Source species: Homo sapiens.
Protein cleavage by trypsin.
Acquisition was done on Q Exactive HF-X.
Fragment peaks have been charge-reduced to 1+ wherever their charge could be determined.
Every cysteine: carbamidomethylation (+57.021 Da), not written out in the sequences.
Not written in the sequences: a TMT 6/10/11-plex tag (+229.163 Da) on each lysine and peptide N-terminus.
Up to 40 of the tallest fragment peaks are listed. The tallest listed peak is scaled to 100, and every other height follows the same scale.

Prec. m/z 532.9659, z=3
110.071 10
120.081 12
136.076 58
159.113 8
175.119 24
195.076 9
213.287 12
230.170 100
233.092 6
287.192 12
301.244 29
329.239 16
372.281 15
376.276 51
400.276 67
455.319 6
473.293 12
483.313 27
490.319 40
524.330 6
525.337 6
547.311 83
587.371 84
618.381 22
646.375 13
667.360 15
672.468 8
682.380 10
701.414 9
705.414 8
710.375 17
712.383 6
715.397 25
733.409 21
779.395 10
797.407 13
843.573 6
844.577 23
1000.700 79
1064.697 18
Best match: GLM[Oxidation]YSVNPNK
Confidence: 0.99
Other contenders: -
Chemical formula: C65[13C]8H119N15[15N]2O20S; Theoretical neutral mass: 1595.8747 Da; Precursor mass error: +0.7 ppm; Matched intensity: 64%; Bond coverage: 9 of 9; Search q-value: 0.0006; From protein: Gastrokine-1 (GKN1, Q9NS71); Location: 118-127; Order not fixed by the main ion series: none
Fragment ions: 376.276 = y1; 490.319 = y2; 587.371 = y3; 701.414 = y4; 287.192 = b1; 400.276 = b2; 547.311 = b3; 710.375 = b4; 797.407 = b5; 473.293 = y2-NH3; 483.313 = b3-CH4SO; 646.375 = b4-CH4SO; 733.409 = b5-CH4SO; 779.395 = b5-H2O; 372.281 = a2; 682.380 = a4; 136.076 = imm(Y); 230.170 = whole tag